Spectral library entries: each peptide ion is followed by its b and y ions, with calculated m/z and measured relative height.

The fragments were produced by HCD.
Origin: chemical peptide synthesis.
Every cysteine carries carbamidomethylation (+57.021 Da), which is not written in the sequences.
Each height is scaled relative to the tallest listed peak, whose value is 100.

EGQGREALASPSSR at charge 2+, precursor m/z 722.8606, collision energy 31
175.119/20 y1
315.130/3 b3
446.236/17 y4
528.253/7 b5
533.268/13 y5
537.289/2 y10^2
565.799/2 y11^2
604.305/18 y6
629.829/2 y12^2
657.295/7 b6
658.339/100 y13^2
717.389/8 y7
728.332/5 b7
788.426/15 y8
841.416/7 b8
912.453/12 b9
917.469/17 y9
999.485/22 b10
1183.570/3 b12
1270.602/8 b13

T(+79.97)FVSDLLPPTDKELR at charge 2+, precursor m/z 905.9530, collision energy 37
175.119/3 y1
288.203/6 y2
329.090/2 b2
428.158/2 b3
429.738/1 y7^2
478.264/10 y8^2
545.341/15 y4
660.367/1 y5
761.415/2 y6
858.468/10 y7
955.521/100 y8
1068.605/14 y9
1181.689/7 y10
1296.716/4 y11
1383.748/13 y12
1482.816/2 y13

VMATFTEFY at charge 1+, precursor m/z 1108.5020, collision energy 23
231.116/3 b2
302.153/6 b3
329.150/11 y2
403.201/16 b4
458.192/4 y3
550.269/42 b5
559.240/18 y4
651.317/26 b6
706.308/25 y5
780.360/100 b7
807.356/22 y6
878.393/14 y7
927.428/89 b8
1009.434/2 y8

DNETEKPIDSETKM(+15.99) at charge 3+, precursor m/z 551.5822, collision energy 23
166.053/5 y1
230.077/41 b2
294.148/2 y2
306.139/11 y5^2
359.120/22 b3
363.652/11 y6^2
395.196/15 y3
407.682/3 b7^2
460.167/6 b4
464.225/4 b8^2
468.721/12 y8^2
521.738/7 b9^2
524.238/10 y4
532.768/20 y9^2
565.254/2 b10^2
589.210/3 b5
597.290/43 y10^2
611.271/22 y5
629.775/1 b11^2
647.813/100 y11^2
712.335/80 y12^2
717.305/3 b6
726.297/23 y6
814.358/1 b7
839.382/2 y7
927.442/2 b8
936.434/6 y8
1042.469/3 b9

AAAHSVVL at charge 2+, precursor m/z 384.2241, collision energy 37
132.102/100 y1
143.081/13 b2
214.119/3 b3
219.608/2 b5^2
231.170/9 y2
351.178/54 b4
438.210/94 b5
537.278/24 b6
636.346/2 b7

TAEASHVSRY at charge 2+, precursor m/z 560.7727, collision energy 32
173.092/99 b2
182.081/2 y1
302.135/50 b3
331.174/30 y5^2
338.182/8 y2
373.172/10 b4
374.690/26 y6^2
410.209/35 y7^2
425.214/49 y3
460.204/4 b5
470.236/14 b9^2
474.730/50 y8^2
510.249/46 y9^2
524.283/60 y4
597.263/9 b6
661.342/69 y5
696.331/7 b7
748.374/100 y6
819.411/94 y7
948.453/84 y8
1019.490/11 y9

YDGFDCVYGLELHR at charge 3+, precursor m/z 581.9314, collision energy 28
175.119/12 y1
277.656/1 y4^2
279.098/42 b2
312.178/13 y2
334.198/3 y5^2
336.119/10 b3
362.709/6 y6^2
425.262/19 y3
444.240/17 y7^2
483.187/2 b4
493.775/5 y8^2
554.305/32 y4
573.790/22 y9^2
598.214/5 b5
631.303/32 y10^2
667.389/12 y5
704.838/12 y11^2
724.410/72 y6
733.348/100 y12^2
758.245/7 b6
790.862/63 y13^2
857.313/9 b7
887.473/82 y7
986.542/13 y8
1077.398/2 b9
1146.572/5 y9
1261.599/4 y10

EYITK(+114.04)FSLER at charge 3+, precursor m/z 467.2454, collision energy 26
175.119/9 y1
209.126/3 y3^2
252.642/6 y4^2
293.113/12 b2
304.162/21 y2
326.177/11 y5^2
406.197/2 b3
417.246/47 y3
447.246/39 y6^2
497.769/53 y7^2
504.278/100 y4
507.245/1 b4
554.311/21 y8^2
635.843/2 y9^2
651.346/66 y5
893.484/4 y6
994.532/2 y7

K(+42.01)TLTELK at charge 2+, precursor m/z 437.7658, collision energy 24
147.113/23 y1
260.197/50 y2
272.160/38 b2
385.245/10 b3
389.239/8 y3
486.292/6 b4
490.287/32 y4
603.371/100 y5
615.335/13 b5
704.419/69 y6
728.419/5 b6

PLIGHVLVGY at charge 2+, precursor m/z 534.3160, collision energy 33
182.081/87 y1
211.144/33 b2
239.103/83 y2
259.658/18 b5^2
309.192/100 b6^2
324.228/3 b3
338.171/15 y3
365.734/81 b7^2
415.268/6 b8^2
443.779/5 b9^2
451.255/4 y4
518.309/80 b5
617.377/93 b6
687.382/4 y6
730.461/78 b7
744.404/6 y7
829.529/25 b8
857.488/16 y8
886.551/18 b9
970.572/10 y9